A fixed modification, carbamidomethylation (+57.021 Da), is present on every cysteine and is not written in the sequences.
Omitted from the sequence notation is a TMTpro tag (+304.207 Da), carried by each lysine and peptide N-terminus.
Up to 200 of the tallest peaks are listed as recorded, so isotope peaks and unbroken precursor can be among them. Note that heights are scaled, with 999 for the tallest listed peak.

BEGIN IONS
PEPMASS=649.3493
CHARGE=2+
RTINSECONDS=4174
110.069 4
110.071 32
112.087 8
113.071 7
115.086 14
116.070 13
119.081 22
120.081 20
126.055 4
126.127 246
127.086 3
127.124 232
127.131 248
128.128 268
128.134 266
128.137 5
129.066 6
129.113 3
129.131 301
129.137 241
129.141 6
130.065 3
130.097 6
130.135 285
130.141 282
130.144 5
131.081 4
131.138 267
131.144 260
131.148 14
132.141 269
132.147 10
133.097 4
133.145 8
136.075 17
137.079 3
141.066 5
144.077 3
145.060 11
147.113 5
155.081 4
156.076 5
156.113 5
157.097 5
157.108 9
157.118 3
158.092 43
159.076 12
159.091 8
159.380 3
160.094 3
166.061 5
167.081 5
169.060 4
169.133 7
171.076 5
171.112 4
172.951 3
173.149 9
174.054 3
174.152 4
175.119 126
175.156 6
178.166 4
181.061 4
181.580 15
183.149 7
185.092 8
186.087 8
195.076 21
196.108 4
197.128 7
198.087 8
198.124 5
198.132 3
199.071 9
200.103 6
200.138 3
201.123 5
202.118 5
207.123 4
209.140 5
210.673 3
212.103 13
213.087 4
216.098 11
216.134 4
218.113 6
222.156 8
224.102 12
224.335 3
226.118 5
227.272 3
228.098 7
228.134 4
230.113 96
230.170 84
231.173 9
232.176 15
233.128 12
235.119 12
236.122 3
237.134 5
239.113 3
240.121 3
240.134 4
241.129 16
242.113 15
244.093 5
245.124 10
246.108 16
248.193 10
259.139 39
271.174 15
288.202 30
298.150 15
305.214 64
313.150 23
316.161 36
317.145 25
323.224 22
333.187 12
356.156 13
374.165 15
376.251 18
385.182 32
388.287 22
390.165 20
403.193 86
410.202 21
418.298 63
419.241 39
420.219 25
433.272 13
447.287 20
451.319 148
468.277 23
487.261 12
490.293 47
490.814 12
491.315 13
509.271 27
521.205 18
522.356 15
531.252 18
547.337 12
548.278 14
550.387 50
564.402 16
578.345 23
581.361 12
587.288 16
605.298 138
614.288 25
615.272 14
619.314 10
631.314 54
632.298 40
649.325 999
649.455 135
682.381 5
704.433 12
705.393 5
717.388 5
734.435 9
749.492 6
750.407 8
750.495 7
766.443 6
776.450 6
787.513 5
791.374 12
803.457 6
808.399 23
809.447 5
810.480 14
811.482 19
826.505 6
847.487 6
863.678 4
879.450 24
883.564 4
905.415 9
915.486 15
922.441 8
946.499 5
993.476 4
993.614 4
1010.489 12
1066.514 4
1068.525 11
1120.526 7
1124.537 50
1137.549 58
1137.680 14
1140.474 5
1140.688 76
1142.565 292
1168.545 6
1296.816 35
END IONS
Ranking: {"ANPYEMIR": "99%"}
Mods: only the fixed ones
Elemental formula: C51[13C]7H93N13[15N]2O16S
Precursor mass error: +1.5 ppm
Cleavages seen: 6 of 7
Fragment ions: 112.09 Imm-R-17; 126.13 reporter; 127.12 reporter; 127.13 reporter; 128.13 reporter; 128.13 reporter; 128.14 reporter; 129.11 Imm-R; 129.13 reporter; 129.14 reporter; 129.14 reporter; 130.14 reporter; 130.14 reporter; 130.14 reporter; 131.14 reporter; 131.14 reporter; 131.15 reporter; 132.14 reporter; 132.15 reporter; 133.15 reporter; 136.08 Imm-Y; 137.08 Imm-Y M+1; 157.11 y1-18; 158.09 y1-17; 175.12 y1; 271.17 y2-17; 288.20 y2; 305.21 tag ion; 376.25 b1; 419.24 y3; 490.29 b2; 531.25 y4-17; 750.41 b4; 791.37 y6-17; 808.40 y6; 879.45 b5; 905.42 y7-17; 922.44 y7; 1010.49 b6

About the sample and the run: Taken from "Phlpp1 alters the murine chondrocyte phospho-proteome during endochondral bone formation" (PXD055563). Species: Mus musculus. Conditions of this sample: material: chondrocytes; extract: total protein (unenriched); fraction: 02. Cleavage enzyme: trypsin. Analysis was carried out on Orbitrap Fusion Lumos.